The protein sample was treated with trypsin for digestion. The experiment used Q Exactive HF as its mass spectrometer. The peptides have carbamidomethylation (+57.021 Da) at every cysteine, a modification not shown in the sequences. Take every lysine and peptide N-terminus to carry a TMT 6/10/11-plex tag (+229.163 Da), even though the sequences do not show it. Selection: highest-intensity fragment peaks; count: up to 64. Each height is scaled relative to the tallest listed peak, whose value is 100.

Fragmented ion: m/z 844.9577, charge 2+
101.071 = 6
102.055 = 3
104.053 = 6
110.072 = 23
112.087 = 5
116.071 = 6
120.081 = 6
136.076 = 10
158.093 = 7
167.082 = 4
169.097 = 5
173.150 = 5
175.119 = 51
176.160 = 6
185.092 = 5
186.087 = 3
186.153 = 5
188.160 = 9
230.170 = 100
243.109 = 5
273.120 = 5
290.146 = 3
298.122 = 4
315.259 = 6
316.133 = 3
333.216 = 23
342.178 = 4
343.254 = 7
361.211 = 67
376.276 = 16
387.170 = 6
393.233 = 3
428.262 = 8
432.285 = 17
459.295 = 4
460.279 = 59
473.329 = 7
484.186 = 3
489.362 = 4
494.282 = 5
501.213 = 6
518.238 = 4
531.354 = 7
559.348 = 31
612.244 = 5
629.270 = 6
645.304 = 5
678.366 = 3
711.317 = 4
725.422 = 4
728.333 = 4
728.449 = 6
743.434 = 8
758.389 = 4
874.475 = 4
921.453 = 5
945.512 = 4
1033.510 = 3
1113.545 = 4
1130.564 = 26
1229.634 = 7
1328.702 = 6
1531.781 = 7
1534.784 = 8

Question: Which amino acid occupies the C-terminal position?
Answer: The residue is arginine (R).

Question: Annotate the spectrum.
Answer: 175.119 y(1) +R, 290.146 y(2) +D, 1033.510 y(9), 1130.564 y(10) +P, 1229.634 y(11) +V, 1328.702 y(12) +V, 361.211 b(1) +M, 460.279 b(2) +V, 559.348 b(3) +V, 743.434 b(5) +PS, 874.475 b(6) +M, 945.512 b(7) +A, 158.093 y(1)-NH3, 273.120 y(2)-NH3, 1113.545 y(10)-NH3, 725.422 b(5)-H2O, 333.216 a(1), 432.285 a(2), 531.354 a(3), 167.082 PS-H2O internal, 185.092 PS internal, 186.087 AN internal, 243.109 NQ internal, 298.122 PSM-H2O internal, 316.133 PSM internal, 342.178 NQV internal, 387.170 PSMA internal, 501.213 PSMAN internal, 629.270 PSMANQ internal, 101.071 immonium Q, 104.053 immonium M, 112.087 immonium R-NH3, 230.170 tag ion

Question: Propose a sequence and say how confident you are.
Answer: MVVPSMANQVIDR
Confidence: 99%
Lower-ranked matches: none in contention